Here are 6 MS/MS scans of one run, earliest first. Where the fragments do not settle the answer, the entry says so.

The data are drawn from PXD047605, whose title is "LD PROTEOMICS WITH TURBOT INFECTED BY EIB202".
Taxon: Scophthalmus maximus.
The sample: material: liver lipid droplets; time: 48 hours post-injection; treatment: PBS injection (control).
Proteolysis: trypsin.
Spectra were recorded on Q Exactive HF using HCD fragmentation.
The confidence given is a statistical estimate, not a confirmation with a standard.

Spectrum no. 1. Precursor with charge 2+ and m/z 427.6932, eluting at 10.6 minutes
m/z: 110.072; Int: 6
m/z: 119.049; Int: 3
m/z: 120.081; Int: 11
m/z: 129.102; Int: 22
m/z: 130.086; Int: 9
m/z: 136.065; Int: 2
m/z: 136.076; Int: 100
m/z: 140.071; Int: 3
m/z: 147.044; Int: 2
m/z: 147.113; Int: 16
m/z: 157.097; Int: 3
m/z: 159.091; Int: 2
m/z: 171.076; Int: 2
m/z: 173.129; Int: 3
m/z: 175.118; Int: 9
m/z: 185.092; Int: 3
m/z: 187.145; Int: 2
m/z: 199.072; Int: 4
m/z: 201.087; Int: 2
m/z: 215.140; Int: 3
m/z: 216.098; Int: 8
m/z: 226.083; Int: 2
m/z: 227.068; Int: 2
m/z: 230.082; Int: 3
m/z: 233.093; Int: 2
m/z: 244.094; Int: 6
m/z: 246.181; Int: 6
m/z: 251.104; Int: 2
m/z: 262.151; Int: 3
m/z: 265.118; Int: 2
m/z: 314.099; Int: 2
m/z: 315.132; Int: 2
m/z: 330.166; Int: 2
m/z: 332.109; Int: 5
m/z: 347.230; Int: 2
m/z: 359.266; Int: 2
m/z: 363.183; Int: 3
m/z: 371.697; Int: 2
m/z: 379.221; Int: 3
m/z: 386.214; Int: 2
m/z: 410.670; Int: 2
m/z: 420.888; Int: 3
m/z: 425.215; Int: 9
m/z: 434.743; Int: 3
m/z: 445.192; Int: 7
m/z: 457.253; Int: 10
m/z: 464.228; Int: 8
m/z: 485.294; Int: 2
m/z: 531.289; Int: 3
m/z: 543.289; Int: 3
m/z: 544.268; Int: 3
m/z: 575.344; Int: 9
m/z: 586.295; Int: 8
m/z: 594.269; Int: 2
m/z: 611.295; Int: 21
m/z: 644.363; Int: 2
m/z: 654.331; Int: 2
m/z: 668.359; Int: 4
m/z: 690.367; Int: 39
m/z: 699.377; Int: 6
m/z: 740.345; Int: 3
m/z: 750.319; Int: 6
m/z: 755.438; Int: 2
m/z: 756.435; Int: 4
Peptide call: NEFTGMR
Confidence: 90%
Explained peaks:
611.295,y_5
120.081,immonium F
175.118,y_1
464.228,y_4
216.098,a_2
244.094,b_2
363.183,y_3
740.345,y_6
226.083,b_2-H2O
594.269,y_5-NH3
227.068,b_2-NH3

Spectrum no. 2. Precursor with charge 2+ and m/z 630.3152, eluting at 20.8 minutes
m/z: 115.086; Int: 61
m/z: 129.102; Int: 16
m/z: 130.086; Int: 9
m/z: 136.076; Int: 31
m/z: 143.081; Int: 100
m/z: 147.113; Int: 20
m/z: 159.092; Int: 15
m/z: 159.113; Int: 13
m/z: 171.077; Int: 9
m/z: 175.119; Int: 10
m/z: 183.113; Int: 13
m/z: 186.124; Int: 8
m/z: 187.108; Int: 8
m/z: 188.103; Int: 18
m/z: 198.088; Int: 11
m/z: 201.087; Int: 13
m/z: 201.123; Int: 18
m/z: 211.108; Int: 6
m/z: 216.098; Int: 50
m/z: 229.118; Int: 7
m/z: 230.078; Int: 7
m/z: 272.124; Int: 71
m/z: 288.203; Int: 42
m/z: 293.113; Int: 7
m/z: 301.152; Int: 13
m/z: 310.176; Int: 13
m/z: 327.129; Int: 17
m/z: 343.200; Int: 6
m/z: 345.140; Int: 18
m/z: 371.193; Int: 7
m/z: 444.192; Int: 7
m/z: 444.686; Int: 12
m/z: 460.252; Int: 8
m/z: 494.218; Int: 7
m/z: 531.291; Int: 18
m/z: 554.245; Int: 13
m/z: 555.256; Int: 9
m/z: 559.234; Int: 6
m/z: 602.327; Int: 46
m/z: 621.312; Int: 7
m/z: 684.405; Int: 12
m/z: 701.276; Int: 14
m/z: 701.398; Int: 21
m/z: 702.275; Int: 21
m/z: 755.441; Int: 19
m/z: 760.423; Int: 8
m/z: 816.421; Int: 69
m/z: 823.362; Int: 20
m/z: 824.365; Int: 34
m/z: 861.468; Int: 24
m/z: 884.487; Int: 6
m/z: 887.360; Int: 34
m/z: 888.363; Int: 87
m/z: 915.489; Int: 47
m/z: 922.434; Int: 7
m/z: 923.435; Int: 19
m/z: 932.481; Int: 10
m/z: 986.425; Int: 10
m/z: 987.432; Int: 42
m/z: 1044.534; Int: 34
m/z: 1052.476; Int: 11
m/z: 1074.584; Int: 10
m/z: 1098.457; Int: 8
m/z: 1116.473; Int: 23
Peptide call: NTEVDVAAGDIR
Confidence: 99%
Explained peaks:
816.421,y_8
216.098,b_2
915.489,y_9
602.327,y_6
288.203,y_2
1044.534,y_10
701.398,y_7
188.103,a_2
345.140,b_3
531.291,y_5
327.129,b_3-H2O
198.088,b_2-H2O
175.119,y_1
460.252,y_4
621.312,precursor-H2O(2+)
559.234,b_5
Probable co-eluting peptide: AAEVWM[Oxidation]DEYK, 2+, precursor 629.28. Ions: b_2 143.081, y_1 147.113, b_3 272.124, y_2 310.176, b_4 371.193, y_4 554.245, y_5 701.276, y_6 887.360, y_7 986.425

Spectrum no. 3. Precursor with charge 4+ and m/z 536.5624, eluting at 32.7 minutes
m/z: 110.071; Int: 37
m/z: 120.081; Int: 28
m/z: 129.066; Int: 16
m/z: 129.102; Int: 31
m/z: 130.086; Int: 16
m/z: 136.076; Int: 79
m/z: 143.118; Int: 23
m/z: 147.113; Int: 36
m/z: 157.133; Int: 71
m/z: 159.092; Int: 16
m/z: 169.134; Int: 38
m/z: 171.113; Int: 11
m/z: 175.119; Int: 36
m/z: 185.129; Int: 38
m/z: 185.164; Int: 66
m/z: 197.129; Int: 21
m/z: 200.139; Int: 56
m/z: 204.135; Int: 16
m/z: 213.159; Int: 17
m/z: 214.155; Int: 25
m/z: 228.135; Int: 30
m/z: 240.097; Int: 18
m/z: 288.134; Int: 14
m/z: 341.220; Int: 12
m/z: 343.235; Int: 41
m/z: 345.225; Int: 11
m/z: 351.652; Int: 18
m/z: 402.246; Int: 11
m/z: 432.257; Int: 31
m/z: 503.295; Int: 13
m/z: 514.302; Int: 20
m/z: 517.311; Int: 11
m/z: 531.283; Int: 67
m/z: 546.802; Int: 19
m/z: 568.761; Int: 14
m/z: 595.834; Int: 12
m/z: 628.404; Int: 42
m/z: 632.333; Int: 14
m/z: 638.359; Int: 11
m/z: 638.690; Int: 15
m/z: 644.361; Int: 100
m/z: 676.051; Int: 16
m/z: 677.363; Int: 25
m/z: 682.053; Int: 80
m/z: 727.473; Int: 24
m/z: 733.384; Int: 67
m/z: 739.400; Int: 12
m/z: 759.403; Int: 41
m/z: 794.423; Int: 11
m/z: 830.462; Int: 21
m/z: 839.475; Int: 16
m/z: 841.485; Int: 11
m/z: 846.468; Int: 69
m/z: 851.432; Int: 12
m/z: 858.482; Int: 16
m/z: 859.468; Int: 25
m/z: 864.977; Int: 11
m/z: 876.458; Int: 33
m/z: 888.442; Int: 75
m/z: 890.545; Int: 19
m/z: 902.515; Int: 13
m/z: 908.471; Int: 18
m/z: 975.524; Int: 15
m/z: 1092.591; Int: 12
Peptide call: VLSRPLASNLPHLYQHLGK
Confidence: 75%
Explained peaks:
644.361,y_17(3+)
682.053,y_18(3+)
136.076,immonium Y
185.164,a_2
110.071,immonium H
147.113,y_1
129.102,y_1-H2O
546.802,y_9(2+)
213.159,b_2
204.135,y_2
858.482,y_7
130.086,y_1-NH3
1092.591,y_9
739.400,y_13(2+)
517.311,b_10-H2O(2+)

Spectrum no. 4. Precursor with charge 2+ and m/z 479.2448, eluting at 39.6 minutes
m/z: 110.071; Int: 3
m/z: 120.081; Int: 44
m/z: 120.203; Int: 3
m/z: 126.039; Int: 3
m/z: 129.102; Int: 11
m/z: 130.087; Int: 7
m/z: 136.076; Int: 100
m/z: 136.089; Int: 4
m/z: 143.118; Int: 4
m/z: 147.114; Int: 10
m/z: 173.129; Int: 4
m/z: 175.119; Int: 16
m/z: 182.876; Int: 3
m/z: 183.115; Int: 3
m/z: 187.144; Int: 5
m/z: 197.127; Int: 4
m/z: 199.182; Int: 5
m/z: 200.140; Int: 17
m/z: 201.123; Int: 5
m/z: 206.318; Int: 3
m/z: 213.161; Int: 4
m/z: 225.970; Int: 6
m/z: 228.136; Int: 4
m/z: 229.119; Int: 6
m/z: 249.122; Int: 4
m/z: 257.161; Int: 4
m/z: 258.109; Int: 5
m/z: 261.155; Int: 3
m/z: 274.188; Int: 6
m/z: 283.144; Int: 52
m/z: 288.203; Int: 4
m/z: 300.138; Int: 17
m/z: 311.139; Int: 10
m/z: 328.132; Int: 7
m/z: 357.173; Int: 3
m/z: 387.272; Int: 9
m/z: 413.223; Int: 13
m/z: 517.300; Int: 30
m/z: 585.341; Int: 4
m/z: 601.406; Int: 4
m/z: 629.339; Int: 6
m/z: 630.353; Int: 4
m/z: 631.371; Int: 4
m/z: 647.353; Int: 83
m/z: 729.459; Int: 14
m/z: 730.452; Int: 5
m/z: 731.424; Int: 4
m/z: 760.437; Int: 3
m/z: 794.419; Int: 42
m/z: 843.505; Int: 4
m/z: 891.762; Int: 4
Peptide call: YFEMIVR
Confidence: 80%
Explained peaks:
136.076,immonium Y
647.353,y_5
283.144,a_2
120.081,immonium F
794.419,y_6
175.119,y_1
311.139,b_2
387.272,y_3
629.339,y_5-H2O
274.188,y_2
257.161,y_2-NH3
213.161,int. IV

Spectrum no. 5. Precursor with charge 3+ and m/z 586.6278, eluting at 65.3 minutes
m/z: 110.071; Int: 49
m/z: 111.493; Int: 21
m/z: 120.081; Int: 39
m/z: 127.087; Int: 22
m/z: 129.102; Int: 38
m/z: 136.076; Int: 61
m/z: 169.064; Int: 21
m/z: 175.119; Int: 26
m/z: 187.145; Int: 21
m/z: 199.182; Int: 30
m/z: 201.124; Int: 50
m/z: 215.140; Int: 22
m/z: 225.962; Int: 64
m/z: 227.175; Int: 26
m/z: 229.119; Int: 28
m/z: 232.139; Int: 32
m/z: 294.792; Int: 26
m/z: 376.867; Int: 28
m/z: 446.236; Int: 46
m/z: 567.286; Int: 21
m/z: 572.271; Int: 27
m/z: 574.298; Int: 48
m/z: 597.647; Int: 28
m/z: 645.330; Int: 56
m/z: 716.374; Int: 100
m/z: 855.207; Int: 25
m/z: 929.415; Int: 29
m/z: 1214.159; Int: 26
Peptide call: NESQLLEDIAAQVDGR
Confidence: 99%
Explained peaks:
716.374,y_7
645.330,y_6
574.298,y_5
446.236,y_4
232.139,y_2
929.415,b_8
572.271,b_5
175.119,y_1

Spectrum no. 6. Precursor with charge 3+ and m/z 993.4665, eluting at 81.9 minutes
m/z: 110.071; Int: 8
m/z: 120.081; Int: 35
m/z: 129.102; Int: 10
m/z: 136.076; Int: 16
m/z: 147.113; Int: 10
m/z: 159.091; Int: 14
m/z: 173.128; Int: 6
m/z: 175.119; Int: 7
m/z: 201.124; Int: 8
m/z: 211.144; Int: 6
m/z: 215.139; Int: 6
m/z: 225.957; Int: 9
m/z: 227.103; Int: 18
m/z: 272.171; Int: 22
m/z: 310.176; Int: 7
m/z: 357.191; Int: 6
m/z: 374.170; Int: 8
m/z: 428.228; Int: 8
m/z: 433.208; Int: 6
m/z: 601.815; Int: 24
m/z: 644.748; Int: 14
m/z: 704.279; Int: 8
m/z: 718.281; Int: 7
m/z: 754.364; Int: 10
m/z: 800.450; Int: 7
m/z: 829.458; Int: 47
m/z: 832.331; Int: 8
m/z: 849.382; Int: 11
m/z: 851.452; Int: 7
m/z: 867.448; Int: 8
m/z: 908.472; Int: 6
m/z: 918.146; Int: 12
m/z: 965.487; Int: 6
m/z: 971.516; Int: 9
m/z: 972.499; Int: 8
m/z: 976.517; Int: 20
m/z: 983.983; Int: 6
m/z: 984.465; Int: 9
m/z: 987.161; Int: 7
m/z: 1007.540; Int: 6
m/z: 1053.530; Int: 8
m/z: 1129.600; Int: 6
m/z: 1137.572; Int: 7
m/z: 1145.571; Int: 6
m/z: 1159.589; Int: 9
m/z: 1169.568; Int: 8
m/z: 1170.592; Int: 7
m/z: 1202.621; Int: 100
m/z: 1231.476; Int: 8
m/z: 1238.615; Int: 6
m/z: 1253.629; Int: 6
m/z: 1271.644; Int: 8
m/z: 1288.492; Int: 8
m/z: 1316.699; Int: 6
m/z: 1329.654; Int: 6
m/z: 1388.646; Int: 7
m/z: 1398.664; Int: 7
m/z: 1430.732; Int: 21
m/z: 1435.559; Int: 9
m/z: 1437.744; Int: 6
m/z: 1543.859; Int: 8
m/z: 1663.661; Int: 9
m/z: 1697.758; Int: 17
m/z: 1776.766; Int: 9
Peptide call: no peptide assigned